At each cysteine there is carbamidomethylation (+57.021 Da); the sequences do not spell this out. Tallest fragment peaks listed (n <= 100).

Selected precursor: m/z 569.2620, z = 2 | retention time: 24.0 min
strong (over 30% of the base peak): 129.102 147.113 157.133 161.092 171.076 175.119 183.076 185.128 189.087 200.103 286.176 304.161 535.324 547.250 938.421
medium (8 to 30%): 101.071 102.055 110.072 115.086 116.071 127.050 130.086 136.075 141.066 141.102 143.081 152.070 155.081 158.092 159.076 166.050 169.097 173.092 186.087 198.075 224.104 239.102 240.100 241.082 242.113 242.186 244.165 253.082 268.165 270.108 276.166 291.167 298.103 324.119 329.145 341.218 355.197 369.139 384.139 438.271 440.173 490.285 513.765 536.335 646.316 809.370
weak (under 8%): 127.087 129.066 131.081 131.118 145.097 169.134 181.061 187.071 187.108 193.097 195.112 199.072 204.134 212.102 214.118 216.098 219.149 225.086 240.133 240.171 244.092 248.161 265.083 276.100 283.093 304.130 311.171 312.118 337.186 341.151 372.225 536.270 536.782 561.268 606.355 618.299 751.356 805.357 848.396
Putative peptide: AQEYVGADER, 99%
Chemical formula: C47H72N14O19 | Theoretical neutral mass: 1136.5098 Da | Mass error: -0.3 ppm | Cleavages seen: 6 of 9 | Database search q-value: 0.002 | Protein match: C2 domain-containing protein (D9Q98_001813, A0A9D4TVM8) | Protein positions: 456-465 | Protein's organism: Chlorella vulgaris | Observed mass: 1136.509 Da | Order not fixed by the main ion series: A1-Q2, G6-D8
Identified fragments: {"175.119": "y1", "304.161": "y2", "547.250": "y5", "646.316": "y6", "938.421": "y8", "200.103": "b2", "329.145": "b3", "158.092": "y1-NH3", "183.076": "b2-NH3", "312.118": "b3-NH3", "244.092": "internal-GAD", "101.071": "Imm-Q", "102.055": "Imm-E", "136.075": "Imm-Y"}

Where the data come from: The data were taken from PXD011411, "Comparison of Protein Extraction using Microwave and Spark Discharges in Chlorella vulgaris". organism=Chlorella vulgaris. The study compares protein extraction from the green alga Chlorella vulgaris by classical microwave treatment and by a self-developed spark discharge (plasma), and looks at protein modifications to judge which method is gentler. Proteins were recovered from the supernatant and the pellet, processed either directly after treatment or after 2 h incubation on ice. Recorded for this sample: material: whole cells; treatment: spark discharge; extract: pellet; time: directly processed. Cleavage enzyme: trypsin. Instrument used: Q Exactive. Fragmentation used: HCD.